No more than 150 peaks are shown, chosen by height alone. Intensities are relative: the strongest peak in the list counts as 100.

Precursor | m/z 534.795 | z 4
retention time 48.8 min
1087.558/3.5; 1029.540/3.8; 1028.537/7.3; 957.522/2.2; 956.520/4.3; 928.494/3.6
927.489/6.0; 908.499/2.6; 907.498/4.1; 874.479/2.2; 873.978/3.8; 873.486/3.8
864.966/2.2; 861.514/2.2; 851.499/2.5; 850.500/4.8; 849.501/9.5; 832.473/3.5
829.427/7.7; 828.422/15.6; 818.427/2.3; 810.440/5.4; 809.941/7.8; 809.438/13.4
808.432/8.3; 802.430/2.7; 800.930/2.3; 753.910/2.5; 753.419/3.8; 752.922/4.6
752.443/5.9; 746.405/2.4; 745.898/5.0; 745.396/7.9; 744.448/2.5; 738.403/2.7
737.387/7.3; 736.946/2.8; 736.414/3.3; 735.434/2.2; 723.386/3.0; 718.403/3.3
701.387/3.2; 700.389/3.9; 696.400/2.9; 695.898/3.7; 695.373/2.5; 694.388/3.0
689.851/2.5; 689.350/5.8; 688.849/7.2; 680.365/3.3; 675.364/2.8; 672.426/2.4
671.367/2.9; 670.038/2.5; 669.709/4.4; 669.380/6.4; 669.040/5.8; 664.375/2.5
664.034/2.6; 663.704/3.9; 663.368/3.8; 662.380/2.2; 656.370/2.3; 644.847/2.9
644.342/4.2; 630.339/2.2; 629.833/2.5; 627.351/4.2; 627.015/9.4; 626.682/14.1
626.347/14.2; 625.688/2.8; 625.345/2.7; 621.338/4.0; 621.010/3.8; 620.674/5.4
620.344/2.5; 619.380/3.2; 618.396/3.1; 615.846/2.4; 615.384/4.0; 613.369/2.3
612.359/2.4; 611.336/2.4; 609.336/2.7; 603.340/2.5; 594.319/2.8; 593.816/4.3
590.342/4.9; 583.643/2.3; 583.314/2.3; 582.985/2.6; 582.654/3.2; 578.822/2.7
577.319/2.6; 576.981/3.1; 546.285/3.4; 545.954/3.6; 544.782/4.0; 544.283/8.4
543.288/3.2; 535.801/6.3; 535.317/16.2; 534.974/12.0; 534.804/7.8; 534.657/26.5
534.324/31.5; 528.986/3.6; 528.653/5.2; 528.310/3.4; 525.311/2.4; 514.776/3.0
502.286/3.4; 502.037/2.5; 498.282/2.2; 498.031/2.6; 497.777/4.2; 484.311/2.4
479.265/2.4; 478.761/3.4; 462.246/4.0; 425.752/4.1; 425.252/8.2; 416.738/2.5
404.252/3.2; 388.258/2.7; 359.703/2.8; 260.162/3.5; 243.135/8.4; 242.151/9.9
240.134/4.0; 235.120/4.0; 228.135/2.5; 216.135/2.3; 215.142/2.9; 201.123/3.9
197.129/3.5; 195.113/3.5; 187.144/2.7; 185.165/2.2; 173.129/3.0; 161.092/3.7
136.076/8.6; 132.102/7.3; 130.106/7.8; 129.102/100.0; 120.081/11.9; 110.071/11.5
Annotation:
132.10 → y1
260.16 → y2
388.26 → y3
615.38 → y5
752.44 → y6
849.50 → y7
425.25 → y7++
525.31 → y9++
611.34 → y11++
669.04 → y18+++
502.04 → y18++++
802.43 → b7
1087.56 → b10
544.28 → b10++
593.82 → b11++
644.34 → b12++
462.25 → b13+++
818.43 → b15++
545.95 → b15+++
626.35 → b17+++
242.15 → y2-H2O
243.14 → y2-NH3
484.31 → y4-NH3
832.47 → y7-NH3
416.74 → y7-NH3++
723.39 → y13-H2O++
590.34 → int(PHNIK)
718.40 → int(PHNIKQ)
110.07 → H immonium
425.75 → y7++ isotope
502.29 → y18++++ isotope
544.78 → b10++ isotope
546.29 → b15+++ isotope
594.32 → b11++ isotope
626.68 → b17+++ isotope
627.02 → b17+++ 2nd isotope
627.35 → b17+++ 3rd isotope
644.85 → b12++ isotope
669.38 → y18+++ isotope
669.71 → y18+++ 2nd isotope
670.04 → y18+++ 3rd isotope
850.50 → y7 isotope
851.50 → y7 2nd isotope
Rank 1: MKGSRIELGDVTPHNIKQL
Confidence in the match: 99%
Modifications: none | Chemical formula: C92H158N28O28S | Monoisotopic mass: 2135.1521 Da | Matched intensity: 27% | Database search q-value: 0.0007 | Protein match: N-alpha-acetyltransferase 50 (NAA50, Q9GZZ1) | Residues the ladder does not order: K2-E7, G9-D10

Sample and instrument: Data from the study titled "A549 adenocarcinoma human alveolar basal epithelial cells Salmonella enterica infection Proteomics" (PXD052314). Organisms in this study: Escherichia coli and Homo sapiens. Recorded for this sample: strain: A549; material: cells. Peptides analyzed as is, no protease digest. How were the spectra acquired? On Orbitrap Exploris 480, using HCD.